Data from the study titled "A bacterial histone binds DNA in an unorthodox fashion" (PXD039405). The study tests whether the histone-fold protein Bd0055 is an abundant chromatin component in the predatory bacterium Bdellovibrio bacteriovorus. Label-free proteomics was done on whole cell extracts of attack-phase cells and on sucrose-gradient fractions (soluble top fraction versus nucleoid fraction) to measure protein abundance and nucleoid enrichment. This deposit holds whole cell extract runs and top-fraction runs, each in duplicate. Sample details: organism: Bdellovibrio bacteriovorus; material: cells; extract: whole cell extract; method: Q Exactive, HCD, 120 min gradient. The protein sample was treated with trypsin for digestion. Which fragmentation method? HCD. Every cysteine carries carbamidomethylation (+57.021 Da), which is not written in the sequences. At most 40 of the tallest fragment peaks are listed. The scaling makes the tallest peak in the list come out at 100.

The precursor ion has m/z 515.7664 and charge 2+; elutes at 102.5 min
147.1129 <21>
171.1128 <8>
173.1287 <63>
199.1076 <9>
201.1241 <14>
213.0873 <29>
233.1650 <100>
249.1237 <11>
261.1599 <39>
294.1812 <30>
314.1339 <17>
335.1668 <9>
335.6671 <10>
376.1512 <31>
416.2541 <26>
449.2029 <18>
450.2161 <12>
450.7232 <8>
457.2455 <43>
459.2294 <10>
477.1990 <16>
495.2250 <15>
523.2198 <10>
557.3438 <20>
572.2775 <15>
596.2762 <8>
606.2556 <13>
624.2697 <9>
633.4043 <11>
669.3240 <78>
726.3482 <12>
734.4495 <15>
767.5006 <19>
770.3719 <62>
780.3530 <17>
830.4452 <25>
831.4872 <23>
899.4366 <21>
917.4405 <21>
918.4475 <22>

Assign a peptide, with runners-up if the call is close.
{"IFTPDYFK": "high, 99%"}

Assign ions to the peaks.
y1 (147.1129); y2 (294.1812); y3 (457.2455); y4 (572.2775); y5 (669.3240); y5++ (335.1668); y6 (770.3719); y7 (917.4405); b2 (261.1599); y7-H2O (899.4366); y7-H2O++ (450.2161); a2 (233.1650); TP-CO internal (171.1128); TP internal (199.1076); PD internal (213.0873); FT internal (249.1237); TPD internal (314.1339); PDY internal (376.1512); TPDY internal (477.1990); PDYF internal (523.2198); y7 isotope (918.4475)

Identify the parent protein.
Hydrolase (B9G79_02085, A0A1Z3ND29, Bdellovibrio bacteriovorus), residues 31 to 38.